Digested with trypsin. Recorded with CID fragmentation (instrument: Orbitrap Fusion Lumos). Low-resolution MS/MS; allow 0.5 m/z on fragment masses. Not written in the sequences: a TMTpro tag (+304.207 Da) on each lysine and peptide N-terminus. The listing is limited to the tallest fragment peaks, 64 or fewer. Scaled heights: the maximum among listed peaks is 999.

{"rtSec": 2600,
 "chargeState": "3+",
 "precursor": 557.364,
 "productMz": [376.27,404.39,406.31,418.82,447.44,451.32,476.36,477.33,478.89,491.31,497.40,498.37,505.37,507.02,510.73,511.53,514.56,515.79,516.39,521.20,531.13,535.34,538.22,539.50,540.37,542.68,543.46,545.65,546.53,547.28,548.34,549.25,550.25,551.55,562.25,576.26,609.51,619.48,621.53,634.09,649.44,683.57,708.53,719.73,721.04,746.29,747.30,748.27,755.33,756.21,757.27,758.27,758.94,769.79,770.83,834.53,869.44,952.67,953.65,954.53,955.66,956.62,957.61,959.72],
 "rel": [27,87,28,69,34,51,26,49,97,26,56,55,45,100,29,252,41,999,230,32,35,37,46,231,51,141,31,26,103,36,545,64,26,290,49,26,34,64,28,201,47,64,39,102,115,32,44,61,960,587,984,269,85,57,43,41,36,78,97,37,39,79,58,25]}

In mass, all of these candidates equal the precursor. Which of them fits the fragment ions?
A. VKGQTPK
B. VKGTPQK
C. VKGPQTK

Candidate A.

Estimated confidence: 0.98
Fragment assignments:
- y2, 548.34
- precursor-H2O^3+, 551.55
- b4^2+, 511.53
- y6^2+, 634.09
- b1, 404.39
- y2 isotope, 549.25
- y1, 451.32
- y3, 649.44
- y5, 834.53
- a1, 376.27